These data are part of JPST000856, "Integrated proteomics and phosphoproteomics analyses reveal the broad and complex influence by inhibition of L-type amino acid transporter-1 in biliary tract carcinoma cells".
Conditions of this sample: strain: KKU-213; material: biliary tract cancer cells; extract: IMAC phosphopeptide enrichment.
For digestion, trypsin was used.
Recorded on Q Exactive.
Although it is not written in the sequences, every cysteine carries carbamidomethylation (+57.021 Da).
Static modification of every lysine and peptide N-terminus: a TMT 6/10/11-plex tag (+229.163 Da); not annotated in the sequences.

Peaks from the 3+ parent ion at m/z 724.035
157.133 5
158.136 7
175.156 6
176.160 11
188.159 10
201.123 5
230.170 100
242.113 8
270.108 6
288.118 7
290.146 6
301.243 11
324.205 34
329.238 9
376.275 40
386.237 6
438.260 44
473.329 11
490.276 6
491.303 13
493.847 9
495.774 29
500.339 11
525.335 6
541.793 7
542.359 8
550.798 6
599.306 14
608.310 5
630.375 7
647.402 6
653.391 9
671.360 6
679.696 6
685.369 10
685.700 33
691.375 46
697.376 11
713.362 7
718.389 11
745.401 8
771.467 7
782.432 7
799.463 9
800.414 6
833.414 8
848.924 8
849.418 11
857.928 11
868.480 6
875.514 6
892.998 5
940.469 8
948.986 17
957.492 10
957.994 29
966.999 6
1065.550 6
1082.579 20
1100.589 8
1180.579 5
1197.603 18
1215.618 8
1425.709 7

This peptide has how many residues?
Number of residues: 14.

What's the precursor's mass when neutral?
2169.083 Da, where the mass equals 3 times (m/z − 1.00728).

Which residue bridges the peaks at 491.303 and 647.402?
Taking the difference yields 156.099, in agreement with arginine (R), residue mass 156.101.

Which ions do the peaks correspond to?
y1 at 376.275 | y2 at 491.303 | y3 at 647.402 | y3 2+ at 324.205 | y5 at 875.514 | y5 2+ at 438.260 | y6 2+ at 495.774 | b1 at 329.238 | b3 at 542.359 | b5 at 799.463 | y3-NH3 at 630.375 | y4-NH3 at 745.401 | b3-NH3 at 525.335 | b4-NH3 at 653.391 | b5-NH3 at 782.432 | b6-H3PO4 at 868.480 | b8-H3PO4 at 1082.579 | b8-H3PO4 2+ at 541.793 | b9-H3PO4 at 1197.603 | b9-H3PO4 2+ at 599.306 | b11-H3PO4 at 1425.709 | b11-H3PO4 2+ at 713.362 | b13-H3PO4 2+ at 848.924 | a1 at 301.243 | a5 at 771.467 | prec-H3PO4 3+ at 691.375 | intact tag at 230.170 | b13-H3PO4 2+ isotope at 849.418

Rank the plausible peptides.
VGRQES(+79.97)VDDLDRDK
Probability correct: 99%
Next best: n/a

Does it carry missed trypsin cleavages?
2 missed, following R3 and R12.

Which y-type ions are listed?
y1, y2, y3, y5 and y6.